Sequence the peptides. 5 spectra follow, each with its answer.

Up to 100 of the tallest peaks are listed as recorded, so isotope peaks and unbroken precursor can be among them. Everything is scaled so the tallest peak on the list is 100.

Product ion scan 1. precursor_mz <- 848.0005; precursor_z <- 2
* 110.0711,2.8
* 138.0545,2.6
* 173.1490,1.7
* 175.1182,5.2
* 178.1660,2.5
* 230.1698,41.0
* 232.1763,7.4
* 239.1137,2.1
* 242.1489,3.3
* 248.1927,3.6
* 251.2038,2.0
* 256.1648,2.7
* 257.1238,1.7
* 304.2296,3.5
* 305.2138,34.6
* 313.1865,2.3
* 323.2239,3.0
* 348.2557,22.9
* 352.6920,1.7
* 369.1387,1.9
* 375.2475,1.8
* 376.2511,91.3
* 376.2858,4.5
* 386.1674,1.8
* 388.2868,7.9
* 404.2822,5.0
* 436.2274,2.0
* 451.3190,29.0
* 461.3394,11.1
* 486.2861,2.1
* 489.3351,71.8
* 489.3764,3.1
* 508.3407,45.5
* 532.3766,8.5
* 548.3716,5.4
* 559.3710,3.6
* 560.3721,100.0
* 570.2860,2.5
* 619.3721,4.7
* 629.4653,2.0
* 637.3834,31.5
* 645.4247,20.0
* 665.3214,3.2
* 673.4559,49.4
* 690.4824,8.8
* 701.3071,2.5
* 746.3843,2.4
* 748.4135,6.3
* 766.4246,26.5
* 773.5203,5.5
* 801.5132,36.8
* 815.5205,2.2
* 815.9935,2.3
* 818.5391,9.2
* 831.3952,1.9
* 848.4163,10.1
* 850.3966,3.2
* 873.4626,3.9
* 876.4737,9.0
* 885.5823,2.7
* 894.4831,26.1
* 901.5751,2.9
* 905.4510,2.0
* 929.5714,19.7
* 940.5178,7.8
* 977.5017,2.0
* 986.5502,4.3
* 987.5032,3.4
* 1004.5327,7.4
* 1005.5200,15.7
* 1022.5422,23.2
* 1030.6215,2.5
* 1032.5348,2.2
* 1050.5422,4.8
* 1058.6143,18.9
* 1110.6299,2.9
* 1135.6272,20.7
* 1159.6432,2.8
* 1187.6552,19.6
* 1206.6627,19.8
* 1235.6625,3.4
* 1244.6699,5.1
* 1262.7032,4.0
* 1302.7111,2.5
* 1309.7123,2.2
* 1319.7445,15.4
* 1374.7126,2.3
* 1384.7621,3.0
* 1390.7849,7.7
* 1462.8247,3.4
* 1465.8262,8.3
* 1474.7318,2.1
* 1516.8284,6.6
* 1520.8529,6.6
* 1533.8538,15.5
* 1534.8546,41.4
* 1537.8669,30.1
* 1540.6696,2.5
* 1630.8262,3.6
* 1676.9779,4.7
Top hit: (tmtpro)-ALALQQEEGK(tmtpro) [99%]
Calculated mass: 1693.9860 Da
Share of listed intensity explained: 68%
Cleavages seen: 9 of 9
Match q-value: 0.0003
Order taken from the database: none
Fragment annotation: {"242.1489": "internal-LQ", "257.1238": "internal-QQ", "305.2138": "whole tag", "313.1865": "internal-ALQ", "348.2557": "a1", "376.2511": "b1", "386.1674": "internal-QQE", "451.3190": "y1", "461.3394": "a2", "489.3351": "b2", "508.3407": "y2", "532.3766": "a3", "560.3721": "b3", "619.3721": "y3-H2O", "637.3834": "y3", "673.4559": "b4", "748.4135": "y4-H2O", "766.4246": "y4", "773.5203": "a5", "801.5132": "b5", "876.4737": "y5-H2O", "894.4831": "y5", "901.5751": "a6", "929.5714": "b6", "1004.5327": "y6-H2O", "1005.5200": "y6-NH3", "1022.5422": "y6", "1030.6215": "a7", "1058.6143": "b7", "1135.6272": "y7", "1187.6552": "b8", "1206.6627": "y8", "1244.6699": "b9", "1302.7111": "y9-NH3", "1319.7445": "y9"}

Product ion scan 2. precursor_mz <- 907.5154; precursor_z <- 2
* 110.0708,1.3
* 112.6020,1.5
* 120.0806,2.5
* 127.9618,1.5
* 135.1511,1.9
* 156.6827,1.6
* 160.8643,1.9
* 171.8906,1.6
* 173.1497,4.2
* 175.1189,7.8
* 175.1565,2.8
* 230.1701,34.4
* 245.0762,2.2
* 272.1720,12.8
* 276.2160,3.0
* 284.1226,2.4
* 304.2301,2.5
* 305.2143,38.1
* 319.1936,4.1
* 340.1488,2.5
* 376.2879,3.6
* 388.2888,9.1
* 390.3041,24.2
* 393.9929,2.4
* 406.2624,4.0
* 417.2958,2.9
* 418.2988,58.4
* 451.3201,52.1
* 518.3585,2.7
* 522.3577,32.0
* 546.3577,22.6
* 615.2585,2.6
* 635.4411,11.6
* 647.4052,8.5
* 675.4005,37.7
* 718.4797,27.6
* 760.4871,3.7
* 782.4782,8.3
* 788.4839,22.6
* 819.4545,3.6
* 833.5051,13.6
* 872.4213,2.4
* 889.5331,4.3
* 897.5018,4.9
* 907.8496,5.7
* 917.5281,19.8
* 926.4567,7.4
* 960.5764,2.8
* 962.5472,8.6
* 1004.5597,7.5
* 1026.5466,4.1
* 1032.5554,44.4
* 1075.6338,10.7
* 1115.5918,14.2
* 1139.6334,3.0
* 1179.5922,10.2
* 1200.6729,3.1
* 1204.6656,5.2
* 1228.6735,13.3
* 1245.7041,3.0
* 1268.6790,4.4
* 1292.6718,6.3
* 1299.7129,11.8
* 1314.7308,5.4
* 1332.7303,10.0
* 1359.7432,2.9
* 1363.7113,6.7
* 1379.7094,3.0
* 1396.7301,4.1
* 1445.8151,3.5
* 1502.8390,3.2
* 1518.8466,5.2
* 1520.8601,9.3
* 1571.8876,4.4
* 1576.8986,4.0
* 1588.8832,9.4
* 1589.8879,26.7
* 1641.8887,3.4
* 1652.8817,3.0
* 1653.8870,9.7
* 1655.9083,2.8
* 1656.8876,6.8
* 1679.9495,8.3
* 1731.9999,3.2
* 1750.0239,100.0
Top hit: (tmtpro)-IQELEDM(ox)LAK(tmtpro) [99%]
Calculated mass: 1813.0152 Da
Share of listed intensity explained: 61%
Cleavages seen: 9 of 9
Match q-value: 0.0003
Order taken from the database: none
Fragment annotation: {"135.1511": "reporter", "245.0762": "internal-ED", "305.2143": "whole tag", "390.3041": "a1", "418.2988": "b1", "451.3201": "y1", "518.3585": "a2", "522.3577": "y2", "546.3577": "b2", "635.4411": "y3", "647.4052": "a3", "675.4005": "b3", "718.4797": "y4-CH4SO", "760.4871": "a4", "782.4782": "y4", "788.4839": "b4", "833.5051": "y5-CH4SO", "889.5331": "a5", "897.5018": "y5", "917.5281": "b5", "962.5472": "y6-CH4SO", "1004.5597": "a6", "1026.5466": "y6", "1032.5554": "b6", "1075.6338": "y7-CH4SO", "1115.5918": "b7-CH4SO", "1139.6334": "y7", "1179.5922": "b7", "1228.6735": "b8-CH4SO", "1268.6790": "y8", "1292.6718": "b8", "1299.7129": "b9-CH4SO", "1332.7303": "y9-CH4SO", "1363.7113": "b9", "1379.7094": "y9-NH3", "1396.7301": "y9"}

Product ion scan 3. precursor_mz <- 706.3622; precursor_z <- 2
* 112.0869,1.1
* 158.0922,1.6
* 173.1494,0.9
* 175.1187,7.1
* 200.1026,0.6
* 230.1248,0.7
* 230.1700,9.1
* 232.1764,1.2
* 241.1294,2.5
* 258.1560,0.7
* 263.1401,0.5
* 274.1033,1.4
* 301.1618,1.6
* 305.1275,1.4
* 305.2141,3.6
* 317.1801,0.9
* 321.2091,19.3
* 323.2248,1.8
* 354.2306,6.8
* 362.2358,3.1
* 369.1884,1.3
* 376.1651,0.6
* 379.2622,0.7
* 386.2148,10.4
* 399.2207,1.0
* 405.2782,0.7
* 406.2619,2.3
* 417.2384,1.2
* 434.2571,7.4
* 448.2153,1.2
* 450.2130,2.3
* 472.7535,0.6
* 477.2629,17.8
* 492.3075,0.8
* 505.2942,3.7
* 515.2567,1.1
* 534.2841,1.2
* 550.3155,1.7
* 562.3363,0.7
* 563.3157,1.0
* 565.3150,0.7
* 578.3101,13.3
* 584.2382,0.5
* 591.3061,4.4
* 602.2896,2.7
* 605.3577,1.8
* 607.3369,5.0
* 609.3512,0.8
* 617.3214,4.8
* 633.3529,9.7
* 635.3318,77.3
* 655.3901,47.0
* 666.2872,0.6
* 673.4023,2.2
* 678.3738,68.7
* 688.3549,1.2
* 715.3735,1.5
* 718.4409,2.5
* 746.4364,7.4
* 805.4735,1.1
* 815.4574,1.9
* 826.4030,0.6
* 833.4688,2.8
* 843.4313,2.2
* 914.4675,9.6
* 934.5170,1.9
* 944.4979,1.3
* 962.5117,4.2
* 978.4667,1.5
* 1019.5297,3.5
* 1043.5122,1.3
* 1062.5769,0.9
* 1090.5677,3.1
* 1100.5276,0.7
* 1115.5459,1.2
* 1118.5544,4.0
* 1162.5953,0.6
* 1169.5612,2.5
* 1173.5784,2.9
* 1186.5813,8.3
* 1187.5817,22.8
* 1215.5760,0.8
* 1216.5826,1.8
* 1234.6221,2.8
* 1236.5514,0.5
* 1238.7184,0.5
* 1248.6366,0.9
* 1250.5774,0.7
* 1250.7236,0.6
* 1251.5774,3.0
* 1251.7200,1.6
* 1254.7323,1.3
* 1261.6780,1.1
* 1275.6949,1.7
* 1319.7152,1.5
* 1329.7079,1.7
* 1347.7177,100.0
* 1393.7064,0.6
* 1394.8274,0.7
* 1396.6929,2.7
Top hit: (tmtpro)-EAQISEGAM(ox)R [90%]
Calculated mass: 1410.7098 Da
Share of listed intensity explained: 18%
Cleavages seen: 9 of 9
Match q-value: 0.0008
Order taken from the database: none
Fragment annotation: {"112.0869": "immonium R-NH3", "158.0922": "y1-NH3", "175.1187": "y1", "258.1560": "y2-CH4SO", "305.1275": "y2-NH3", "305.2141": "whole tag", "376.1651": "y3-NH3", "386.2148": "y4-CH4SO", "406.2619": "a1", "434.2571": "b1", "450.2130": "y4", "505.2942": "b2", "515.2567": "y5-CH4SO", "602.2896": "y6-CH4SO", "605.3577": "a3", "633.3529": "b3", "666.2872": "y6", "715.3735": "y7-CH4SO", "718.4409": "a4", "746.4364": "b4", "805.4735": "a5", "815.4574": "b5-H2O", "833.4688": "b5", "843.4313": "y8-CH4SO", "914.4675": "y9-CH4SO", "934.5170": "a6", "944.4979": "b6-H2O", "962.5117": "b6", "978.4667": "y9", "1019.5297": "b7", "1062.5769": "a8", "1090.5677": "b8"}

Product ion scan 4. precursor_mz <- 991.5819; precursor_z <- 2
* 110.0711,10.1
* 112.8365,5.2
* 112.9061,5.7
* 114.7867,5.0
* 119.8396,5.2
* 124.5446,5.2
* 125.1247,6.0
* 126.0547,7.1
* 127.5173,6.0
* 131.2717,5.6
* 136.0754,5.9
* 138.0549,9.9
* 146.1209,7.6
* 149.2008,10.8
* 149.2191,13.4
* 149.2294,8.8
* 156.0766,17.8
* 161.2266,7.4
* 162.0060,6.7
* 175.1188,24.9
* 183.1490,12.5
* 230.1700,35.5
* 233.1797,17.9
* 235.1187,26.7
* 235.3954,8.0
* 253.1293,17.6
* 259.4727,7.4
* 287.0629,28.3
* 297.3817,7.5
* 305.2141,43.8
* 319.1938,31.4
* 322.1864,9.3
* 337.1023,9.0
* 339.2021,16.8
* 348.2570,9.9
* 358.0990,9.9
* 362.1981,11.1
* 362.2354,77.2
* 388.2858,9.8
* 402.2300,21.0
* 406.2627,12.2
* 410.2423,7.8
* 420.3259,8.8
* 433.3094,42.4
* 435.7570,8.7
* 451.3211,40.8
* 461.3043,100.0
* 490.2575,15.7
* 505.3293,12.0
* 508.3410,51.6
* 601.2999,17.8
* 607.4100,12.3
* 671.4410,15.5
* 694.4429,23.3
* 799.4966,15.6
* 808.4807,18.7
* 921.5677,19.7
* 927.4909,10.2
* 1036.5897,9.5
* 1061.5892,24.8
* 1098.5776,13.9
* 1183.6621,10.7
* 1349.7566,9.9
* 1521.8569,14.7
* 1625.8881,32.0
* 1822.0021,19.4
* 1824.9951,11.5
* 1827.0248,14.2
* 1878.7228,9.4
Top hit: (tmtpro)-GVPLQFDINSVGK(tmtpro) [99%]
Calculated mass: 1981.1494 Da
Share of listed intensity explained: 47%
Cleavages seen: 11 of 12
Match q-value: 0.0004
Order taken from the database: P3-L4
Fragment annotation: {"305.2141": "whole tag", "339.2021": "internal-PLQ", "362.2354": "b1", "433.3094": "a2", "451.3211": "y1", "461.3043": "b2", "508.3410": "y2", "601.2999": "internal-PLQFD", "607.4100": "y3", "671.4410": "b4", "694.4429": "y4", "799.4966": "b5", "808.4807": "y5", "921.5677": "y6", "1036.5897": "y7", "1061.5892": "b7", "1183.6621": "y8", "1521.8569": "y11"}

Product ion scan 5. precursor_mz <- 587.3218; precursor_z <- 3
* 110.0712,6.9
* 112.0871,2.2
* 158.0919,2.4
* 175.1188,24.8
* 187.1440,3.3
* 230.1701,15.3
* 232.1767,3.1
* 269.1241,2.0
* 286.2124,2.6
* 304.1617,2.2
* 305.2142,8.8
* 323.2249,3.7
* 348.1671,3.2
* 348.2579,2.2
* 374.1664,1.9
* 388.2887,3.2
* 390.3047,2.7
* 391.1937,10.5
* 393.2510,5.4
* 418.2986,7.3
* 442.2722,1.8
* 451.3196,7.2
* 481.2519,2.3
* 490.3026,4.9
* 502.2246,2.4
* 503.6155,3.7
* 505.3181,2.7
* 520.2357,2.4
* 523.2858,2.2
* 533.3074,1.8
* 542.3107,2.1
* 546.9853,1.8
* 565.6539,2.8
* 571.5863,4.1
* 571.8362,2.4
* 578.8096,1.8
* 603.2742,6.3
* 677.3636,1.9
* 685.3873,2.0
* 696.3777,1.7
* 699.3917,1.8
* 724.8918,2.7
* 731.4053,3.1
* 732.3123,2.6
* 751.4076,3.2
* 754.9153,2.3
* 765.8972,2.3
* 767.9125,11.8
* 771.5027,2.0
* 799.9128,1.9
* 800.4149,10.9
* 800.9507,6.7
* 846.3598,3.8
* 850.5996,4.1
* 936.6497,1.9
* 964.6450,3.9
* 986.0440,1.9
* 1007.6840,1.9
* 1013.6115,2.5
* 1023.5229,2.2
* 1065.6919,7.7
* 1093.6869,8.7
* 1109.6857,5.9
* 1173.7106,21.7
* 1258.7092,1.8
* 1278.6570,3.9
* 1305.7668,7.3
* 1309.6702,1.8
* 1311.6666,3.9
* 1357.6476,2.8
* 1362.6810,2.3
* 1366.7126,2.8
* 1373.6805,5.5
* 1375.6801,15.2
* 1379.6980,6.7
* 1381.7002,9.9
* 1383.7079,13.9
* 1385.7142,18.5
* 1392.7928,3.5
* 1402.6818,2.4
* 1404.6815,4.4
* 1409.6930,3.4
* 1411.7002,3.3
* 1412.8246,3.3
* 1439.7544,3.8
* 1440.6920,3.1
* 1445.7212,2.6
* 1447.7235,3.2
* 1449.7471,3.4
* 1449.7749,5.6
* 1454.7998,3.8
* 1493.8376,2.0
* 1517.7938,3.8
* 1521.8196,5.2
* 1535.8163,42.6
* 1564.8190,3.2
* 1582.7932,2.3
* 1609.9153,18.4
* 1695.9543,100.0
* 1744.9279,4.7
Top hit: (tmtpro)-LK(tmtpro)NEM(ox)ESER [90%]
Calculated mass: 1758.9431 Da
Share of listed intensity explained: 20%
Cleavages seen: 8 of 8
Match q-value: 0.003
Order taken from the database: none
Fragment annotation: {"112.0871": "immonium R-NH3", "158.0919": "y1-NH3", "175.1188": "y1", "304.1617": "y2", "305.2142": "whole tag", "374.1664": "y3-NH3", "390.3047": "a1", "391.1937": "y3", "418.2986": "b1", "502.2246": "y4-H2O", "520.2357": "y4", "603.2742": "y5-CH4SO", "685.3873": "b6++", "732.3123": "y6-CH4SO", "846.3598": "y7-CH4SO", "850.5996": "b2", "936.6497": "a3", "964.6450": "b3", "1065.6919": "a4", "1093.6869": "b4", "1278.6570": "y8-CH4SO", "1305.7668": "b6-CH4SO", "1392.7928": "b7-CH4SO"}

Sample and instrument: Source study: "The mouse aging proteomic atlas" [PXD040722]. Sample origin: Mus musculus. Proteins were subjected to digestion with trypsin. Note that the instrument was Orbitrap Fusion Lumos.